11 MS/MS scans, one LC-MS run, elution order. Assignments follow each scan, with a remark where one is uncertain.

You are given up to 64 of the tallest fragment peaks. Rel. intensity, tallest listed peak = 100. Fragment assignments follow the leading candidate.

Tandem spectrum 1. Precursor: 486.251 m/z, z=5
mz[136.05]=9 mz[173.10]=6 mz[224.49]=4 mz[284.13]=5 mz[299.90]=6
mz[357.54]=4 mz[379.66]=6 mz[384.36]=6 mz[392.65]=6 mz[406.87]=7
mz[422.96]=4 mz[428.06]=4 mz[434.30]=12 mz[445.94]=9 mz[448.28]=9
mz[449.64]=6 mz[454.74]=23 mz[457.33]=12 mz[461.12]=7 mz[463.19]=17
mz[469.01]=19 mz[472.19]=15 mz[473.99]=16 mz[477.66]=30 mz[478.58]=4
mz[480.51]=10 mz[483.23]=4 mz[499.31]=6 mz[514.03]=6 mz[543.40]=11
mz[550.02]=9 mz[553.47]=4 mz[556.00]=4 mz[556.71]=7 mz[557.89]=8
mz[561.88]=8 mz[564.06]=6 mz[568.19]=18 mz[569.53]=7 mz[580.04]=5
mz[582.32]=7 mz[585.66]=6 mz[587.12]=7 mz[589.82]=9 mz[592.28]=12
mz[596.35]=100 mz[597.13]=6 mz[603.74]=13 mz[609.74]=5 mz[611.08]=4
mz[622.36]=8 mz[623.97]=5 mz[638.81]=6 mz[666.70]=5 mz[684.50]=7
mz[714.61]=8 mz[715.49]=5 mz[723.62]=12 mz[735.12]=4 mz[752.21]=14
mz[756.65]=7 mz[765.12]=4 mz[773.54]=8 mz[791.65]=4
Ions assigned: none
Best hit: unknown

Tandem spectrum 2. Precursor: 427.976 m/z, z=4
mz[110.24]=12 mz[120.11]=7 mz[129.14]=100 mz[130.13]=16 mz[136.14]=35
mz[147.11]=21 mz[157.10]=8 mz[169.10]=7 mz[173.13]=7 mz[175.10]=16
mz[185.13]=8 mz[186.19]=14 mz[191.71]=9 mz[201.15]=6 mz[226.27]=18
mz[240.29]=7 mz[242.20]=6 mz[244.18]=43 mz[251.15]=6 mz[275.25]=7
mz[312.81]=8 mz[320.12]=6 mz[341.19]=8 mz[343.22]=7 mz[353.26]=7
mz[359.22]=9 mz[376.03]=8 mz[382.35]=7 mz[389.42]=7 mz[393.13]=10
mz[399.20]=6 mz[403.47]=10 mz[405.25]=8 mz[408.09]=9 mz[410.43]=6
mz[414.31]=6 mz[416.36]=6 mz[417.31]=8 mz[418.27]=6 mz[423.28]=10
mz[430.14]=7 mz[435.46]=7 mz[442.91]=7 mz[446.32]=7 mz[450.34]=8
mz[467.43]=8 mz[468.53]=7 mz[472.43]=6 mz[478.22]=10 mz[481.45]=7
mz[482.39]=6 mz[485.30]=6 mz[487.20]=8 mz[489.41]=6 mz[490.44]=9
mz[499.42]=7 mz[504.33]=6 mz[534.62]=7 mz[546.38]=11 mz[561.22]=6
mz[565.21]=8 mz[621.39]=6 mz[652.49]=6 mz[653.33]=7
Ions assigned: none
Best hit: unassigned

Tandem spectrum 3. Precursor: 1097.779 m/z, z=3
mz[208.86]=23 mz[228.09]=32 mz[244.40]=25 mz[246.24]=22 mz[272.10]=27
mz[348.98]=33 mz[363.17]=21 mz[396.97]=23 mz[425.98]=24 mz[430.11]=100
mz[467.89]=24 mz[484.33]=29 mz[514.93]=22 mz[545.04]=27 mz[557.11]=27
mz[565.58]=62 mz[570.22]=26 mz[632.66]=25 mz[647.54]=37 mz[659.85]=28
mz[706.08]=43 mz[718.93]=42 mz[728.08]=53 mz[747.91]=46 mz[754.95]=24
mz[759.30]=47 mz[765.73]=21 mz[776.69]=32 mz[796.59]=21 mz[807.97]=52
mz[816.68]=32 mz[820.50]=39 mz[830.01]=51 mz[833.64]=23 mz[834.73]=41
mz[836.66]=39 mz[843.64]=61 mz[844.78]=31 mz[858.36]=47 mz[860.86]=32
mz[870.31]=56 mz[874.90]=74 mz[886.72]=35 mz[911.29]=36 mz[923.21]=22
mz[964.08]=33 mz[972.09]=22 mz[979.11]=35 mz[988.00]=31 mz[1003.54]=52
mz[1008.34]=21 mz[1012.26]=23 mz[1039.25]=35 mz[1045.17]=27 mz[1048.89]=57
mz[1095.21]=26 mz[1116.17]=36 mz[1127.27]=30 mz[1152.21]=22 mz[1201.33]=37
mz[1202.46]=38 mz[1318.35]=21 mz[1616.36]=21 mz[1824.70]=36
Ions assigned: none
Best hit: unidentified

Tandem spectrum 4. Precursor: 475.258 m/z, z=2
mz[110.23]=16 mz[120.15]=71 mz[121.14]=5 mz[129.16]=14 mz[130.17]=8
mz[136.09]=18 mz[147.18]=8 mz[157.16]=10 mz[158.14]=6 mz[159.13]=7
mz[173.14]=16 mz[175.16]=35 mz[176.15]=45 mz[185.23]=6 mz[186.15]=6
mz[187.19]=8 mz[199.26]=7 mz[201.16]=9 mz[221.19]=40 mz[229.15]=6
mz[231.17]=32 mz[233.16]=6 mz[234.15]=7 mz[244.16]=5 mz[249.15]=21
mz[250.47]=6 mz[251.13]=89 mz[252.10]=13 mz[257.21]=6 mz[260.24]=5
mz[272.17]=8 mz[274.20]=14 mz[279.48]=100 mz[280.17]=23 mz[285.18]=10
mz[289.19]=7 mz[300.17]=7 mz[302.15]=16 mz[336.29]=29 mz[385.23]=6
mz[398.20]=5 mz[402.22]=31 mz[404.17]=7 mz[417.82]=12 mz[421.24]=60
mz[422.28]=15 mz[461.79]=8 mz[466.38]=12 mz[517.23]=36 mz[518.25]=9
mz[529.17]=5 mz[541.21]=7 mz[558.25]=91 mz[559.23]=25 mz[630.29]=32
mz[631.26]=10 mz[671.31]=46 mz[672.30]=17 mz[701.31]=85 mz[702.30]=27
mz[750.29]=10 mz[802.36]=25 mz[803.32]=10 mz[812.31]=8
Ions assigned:
ion	m/z
y1-18	157.16
y1	175.16
a2	221.19
b2	249.15
y2-17	272.17
y2	289.19
b3-18	302.15
y3-17	385.23
y3	402.22
parent-18^2+	466.38
y4	517.23
y4 isotope	518.25
y5	630.29
y5 isotope	631.26
y6	701.31
y6 isotope	702.30
y7	802.36
y7 isotope	803.32
Best hit: FTALDINR
Reliability: 99%
Modified residues: none
Bond coverage: 7 of 7
Protein match: LP18708p (nocte, Q9W2U7)

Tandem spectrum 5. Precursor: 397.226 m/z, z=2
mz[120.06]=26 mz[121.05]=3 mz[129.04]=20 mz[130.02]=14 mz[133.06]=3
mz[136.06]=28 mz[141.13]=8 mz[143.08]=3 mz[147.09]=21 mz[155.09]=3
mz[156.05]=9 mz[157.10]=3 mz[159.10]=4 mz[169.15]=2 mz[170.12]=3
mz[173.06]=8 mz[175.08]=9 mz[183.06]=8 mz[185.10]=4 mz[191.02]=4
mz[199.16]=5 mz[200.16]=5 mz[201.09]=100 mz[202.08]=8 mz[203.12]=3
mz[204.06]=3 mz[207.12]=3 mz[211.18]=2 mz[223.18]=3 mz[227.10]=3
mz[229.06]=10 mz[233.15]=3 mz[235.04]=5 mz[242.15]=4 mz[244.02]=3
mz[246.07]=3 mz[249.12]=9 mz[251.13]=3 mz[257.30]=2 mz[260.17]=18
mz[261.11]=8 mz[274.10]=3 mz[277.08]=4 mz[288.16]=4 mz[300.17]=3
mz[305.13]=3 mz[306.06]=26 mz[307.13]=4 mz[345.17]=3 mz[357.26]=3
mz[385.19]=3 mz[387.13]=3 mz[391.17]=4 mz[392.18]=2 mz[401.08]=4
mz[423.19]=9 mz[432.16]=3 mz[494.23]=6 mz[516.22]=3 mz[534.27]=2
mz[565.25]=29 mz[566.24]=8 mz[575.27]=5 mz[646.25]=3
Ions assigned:
ion	m/z
y1-18	129.04
immonium Y	136.06
y1	147.09
a2	201.09
b2	229.06
y2-18	242.15
y2	260.17
b3	300.17
y3	423.19
y4	494.23
b5-18	516.22
b5	534.27
y5	565.25
y5 isotope	566.24
Best hit: DIAAYIK
Reliability: 80%

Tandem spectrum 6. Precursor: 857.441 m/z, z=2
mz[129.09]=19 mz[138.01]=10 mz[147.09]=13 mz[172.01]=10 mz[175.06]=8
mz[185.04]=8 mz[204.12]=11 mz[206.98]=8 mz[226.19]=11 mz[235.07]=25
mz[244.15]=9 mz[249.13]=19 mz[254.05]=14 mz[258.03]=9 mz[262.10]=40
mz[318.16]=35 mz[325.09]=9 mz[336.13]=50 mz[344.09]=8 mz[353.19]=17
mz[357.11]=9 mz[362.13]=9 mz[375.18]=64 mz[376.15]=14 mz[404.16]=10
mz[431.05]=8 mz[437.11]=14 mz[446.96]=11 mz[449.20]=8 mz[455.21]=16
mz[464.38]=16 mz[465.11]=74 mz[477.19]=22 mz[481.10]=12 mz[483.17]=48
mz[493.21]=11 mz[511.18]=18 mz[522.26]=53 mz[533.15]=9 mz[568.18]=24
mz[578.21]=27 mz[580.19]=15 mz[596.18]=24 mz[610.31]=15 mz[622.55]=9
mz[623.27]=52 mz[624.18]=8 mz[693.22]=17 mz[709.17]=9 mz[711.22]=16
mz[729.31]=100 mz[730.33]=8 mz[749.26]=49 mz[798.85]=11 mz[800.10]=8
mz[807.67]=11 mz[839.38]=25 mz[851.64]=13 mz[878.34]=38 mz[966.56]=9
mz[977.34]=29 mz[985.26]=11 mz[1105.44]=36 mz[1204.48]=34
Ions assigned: none
Best hit: unidentified

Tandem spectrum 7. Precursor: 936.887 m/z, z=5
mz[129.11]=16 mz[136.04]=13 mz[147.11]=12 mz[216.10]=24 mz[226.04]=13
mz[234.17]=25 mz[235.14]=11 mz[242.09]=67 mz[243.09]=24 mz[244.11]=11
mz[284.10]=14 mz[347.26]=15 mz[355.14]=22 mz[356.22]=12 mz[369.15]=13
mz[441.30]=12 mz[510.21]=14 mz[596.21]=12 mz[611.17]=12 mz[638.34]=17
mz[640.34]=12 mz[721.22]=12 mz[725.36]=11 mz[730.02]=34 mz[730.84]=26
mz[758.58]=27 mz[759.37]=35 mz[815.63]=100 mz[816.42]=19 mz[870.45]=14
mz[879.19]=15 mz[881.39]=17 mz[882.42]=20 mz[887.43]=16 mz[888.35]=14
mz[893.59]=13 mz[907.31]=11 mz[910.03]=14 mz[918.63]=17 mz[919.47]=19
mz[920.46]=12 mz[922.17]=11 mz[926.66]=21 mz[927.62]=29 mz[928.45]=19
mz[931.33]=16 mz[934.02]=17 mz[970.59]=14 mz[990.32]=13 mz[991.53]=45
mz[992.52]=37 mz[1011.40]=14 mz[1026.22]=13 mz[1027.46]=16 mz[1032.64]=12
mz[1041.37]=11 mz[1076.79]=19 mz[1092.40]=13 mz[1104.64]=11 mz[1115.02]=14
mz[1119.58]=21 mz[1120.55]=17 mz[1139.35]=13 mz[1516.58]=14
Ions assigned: none
Best hit: not identified

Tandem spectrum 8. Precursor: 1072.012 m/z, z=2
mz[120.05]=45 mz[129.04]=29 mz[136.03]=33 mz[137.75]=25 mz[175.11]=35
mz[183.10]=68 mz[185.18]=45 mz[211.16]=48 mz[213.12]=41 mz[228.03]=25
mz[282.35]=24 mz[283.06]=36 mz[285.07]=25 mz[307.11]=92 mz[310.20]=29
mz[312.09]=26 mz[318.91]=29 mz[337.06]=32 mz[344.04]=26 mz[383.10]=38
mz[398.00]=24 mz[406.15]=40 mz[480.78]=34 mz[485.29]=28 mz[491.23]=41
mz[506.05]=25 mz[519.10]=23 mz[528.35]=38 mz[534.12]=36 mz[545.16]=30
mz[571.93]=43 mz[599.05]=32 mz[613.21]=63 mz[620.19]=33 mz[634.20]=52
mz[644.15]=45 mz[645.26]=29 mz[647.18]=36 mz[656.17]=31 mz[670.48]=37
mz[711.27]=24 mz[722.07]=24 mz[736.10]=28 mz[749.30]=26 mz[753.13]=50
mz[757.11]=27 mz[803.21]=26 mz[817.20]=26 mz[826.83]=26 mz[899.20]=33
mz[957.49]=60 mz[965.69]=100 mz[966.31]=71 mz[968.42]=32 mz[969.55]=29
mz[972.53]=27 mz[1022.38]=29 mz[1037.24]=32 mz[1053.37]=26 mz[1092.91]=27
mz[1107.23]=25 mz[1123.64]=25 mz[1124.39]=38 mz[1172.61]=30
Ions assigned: none
Best hit: not identified

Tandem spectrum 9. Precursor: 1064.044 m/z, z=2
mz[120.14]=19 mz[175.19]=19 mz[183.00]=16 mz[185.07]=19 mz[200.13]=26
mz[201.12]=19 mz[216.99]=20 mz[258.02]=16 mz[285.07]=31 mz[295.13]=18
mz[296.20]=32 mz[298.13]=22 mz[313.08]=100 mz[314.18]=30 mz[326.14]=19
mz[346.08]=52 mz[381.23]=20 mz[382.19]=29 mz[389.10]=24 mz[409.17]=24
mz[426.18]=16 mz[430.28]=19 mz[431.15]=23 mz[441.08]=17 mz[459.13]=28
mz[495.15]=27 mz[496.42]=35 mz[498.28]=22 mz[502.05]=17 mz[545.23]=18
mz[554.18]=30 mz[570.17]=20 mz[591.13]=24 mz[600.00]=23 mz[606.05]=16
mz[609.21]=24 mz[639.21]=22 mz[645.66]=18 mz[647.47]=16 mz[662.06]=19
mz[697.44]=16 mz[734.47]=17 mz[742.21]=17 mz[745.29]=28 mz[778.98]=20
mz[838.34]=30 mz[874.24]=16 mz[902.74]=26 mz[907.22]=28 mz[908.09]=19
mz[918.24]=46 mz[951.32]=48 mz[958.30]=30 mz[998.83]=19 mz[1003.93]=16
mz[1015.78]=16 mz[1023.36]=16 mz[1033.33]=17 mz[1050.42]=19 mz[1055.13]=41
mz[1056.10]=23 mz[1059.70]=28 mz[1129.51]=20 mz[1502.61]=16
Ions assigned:
ion	m/z
b2-17	183.00
b2	200.13
y2-18	258.02
a3	285.07
b3-18	295.13
b3	313.08
y3	389.10
b4-17	409.17
b4	426.18
b5-18	495.15
y5-18	591.13
y5	609.21
y7	838.34
y8	951.32
y9	1050.42
parent-18^2+	1055.13
Best hit: QALISLGSFC[Carbamidomethyl]VLNDGYLTR
Reliability: 95%
Modified residues: carbamidomethylation on C10
Bond coverage: 8 of 18

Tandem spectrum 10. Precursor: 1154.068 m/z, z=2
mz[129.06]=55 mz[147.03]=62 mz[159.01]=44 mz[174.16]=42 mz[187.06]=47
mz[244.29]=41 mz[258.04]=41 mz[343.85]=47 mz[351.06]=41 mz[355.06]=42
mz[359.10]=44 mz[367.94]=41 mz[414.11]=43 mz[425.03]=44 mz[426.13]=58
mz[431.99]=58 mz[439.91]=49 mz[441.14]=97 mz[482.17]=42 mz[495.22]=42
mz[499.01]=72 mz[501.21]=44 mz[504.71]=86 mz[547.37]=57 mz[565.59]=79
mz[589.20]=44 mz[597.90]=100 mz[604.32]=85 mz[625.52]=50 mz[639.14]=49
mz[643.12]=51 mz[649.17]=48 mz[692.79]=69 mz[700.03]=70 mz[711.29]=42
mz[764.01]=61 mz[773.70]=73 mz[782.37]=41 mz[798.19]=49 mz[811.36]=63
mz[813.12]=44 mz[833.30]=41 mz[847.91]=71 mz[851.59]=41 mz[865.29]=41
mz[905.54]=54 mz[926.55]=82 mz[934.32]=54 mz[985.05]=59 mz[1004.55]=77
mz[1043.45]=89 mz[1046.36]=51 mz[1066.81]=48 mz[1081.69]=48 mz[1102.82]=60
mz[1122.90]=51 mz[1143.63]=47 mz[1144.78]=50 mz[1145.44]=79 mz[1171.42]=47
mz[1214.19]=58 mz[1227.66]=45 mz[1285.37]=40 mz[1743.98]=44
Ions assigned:
ion	m/z
y1-18	129.06
y1	147.03
b7-18 or y14^2+	711.29
y9	905.54
y10	1004.55
parent-18^2+	1145.44
Best hit: KSSSHDSGTDITSVTLGDTTAVK
Reliability: 45%

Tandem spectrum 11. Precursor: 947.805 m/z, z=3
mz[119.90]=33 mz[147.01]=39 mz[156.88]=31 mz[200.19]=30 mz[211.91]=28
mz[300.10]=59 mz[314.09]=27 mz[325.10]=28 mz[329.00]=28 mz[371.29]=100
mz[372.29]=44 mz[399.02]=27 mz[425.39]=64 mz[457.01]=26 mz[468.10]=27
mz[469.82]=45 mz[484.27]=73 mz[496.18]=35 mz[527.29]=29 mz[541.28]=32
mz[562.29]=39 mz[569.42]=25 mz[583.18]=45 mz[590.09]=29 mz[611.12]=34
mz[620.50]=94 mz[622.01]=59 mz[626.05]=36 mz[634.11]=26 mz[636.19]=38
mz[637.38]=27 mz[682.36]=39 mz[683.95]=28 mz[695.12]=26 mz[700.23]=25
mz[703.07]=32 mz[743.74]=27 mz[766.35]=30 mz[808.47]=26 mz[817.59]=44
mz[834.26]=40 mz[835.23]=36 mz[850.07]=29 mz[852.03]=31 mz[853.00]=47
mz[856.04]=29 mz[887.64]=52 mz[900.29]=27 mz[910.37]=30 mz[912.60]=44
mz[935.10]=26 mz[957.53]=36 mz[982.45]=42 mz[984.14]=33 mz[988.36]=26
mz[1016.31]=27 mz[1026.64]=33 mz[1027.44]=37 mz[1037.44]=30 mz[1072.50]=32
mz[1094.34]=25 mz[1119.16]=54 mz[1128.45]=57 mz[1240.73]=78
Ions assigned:
ion	m/z
immonium F	119.90
y1	147.01
b3	300.10
b5	484.27
b6	583.18
b7	682.36
b10	982.45
Best hit: AIDAIVVDNAVDGTTFPASMMYELLGK
Reliability: 90%
Modified residues: none
Bond coverage: 6 of 26
Protein match: Regulator of telomere elongation helicase 1 homolog (Rtel1, Q9W484)

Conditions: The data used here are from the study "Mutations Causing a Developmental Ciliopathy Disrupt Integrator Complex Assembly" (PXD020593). Organisms in this study: Drosophila melanogaster and Homo sapiens. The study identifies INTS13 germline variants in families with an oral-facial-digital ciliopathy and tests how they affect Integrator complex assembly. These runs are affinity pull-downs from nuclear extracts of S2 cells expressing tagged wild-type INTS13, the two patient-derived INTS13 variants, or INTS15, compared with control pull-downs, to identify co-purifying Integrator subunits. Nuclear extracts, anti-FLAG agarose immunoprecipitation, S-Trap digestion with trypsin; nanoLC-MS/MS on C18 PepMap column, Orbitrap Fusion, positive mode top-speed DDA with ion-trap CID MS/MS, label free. enzyme=trypsin. Mass spectrometer: Orbitrap Fusion. The fragment scans are low resolution (about ±0.5 m/z).